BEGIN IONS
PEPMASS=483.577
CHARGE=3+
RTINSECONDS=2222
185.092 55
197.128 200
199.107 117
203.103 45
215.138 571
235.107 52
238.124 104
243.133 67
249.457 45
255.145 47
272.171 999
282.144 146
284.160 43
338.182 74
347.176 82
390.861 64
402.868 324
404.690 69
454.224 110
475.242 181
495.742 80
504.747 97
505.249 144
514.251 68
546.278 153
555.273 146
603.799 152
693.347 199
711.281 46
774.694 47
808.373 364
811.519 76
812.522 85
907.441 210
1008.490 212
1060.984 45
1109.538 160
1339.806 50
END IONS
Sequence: ELPTTVDFAHYR [very high]
Modifications: none | Elemental formula: C66H97N17O20 | Monoisotopic mass: 1447.7096 Da | Bond coverage: 9 of 11 | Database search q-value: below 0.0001 | Precursor neutral mass: 1447.709 Da | Order not fixed by the main ion series: E1-L2, Y11-R12
Explained peaks:
185.092: int TT-H2O
199.107: int PT
203.103: int TT
215.138: a2
238.124: y3^2
243.133: b2
338.182: y2
347.176: y5^2
402.868: y10^3
404.690: y6^2
454.224: y7^2
475.242: y3
495.742: y8-H2O^2
504.747: y8^2
514.251: int PTTVD
546.278: y4
555.273: y9^2
603.799: y10^2
693.347: y5
808.373: y6
907.441: y7
1008.490: y8
1109.538: y9

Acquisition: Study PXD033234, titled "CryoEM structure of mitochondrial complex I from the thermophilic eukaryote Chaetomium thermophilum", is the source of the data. The sample originates from Thermochaetoides thermophila. Recorded for this sample: material: purified mitochondrial complex I. The peptides result from digestion with trypsin. These are HCD spectra acquired on Orbitrap Fusion Lumos.